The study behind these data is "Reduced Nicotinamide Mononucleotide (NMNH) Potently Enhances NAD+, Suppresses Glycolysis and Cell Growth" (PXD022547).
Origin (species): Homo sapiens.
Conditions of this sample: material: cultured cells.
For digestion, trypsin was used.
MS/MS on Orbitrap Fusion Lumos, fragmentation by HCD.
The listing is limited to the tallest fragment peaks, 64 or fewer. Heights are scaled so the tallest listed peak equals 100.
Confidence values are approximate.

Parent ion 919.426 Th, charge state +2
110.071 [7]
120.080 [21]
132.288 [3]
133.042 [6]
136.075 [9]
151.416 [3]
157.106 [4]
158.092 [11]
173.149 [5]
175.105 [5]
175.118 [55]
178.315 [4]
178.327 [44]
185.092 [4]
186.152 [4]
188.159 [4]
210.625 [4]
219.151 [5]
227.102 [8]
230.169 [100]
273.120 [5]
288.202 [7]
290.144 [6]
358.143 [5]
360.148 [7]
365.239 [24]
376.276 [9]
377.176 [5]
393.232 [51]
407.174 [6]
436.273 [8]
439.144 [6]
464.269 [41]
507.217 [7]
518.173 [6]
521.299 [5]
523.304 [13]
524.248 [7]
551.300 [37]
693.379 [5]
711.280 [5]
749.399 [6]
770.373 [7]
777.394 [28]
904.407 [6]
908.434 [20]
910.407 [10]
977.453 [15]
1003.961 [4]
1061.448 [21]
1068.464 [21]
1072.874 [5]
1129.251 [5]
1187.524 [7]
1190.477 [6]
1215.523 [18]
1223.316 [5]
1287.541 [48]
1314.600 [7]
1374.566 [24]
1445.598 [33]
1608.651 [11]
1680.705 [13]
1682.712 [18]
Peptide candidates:
#1 (tmt)-YASPEMC(cam)FVFSDR	confident
Elemental formula: C79[13C]4H121N18[15N]O24S2 | Share of listed intensity explained: 75% | Protein match: Adenylosuccinate lyase (ADSL, P30566) | Position in protein: 21-33 | Measured neutral mass: 1836.837 Da | Residues the ladder does not order: P4-E5
Interpreted peaks:
  120.080 immonium F
  133.042 immonium C(cam)
  136.075 immonium Y
  157.106 y1-H2O
  158.092 y1-NH3
  175.118 y1
  185.092 int. SP
  227.102 int. PE
  230.169 whole tag
  273.120 y2-NH3
  290.144 y2
  358.143 int. PEM
  360.148 y3-NH3
  365.239 a1
  377.176 y3
  393.232 b1
  407.174 int. C(cam)FV
  436.273 a2
  439.144 int. MC(cam)F
  464.269 b2
  507.217 y4-NH3
  518.173 int. PEMC(cam)
  523.304 a3
  524.248 y4
  551.300 b3
  749.399 a5
  770.373 y6
  777.394 b5
  908.434 b6
  1061.448 y8
  1068.464 b7
  1215.523 b8
  1287.541 y10
  1314.600 b9
  1374.566 y11
  1445.598 y12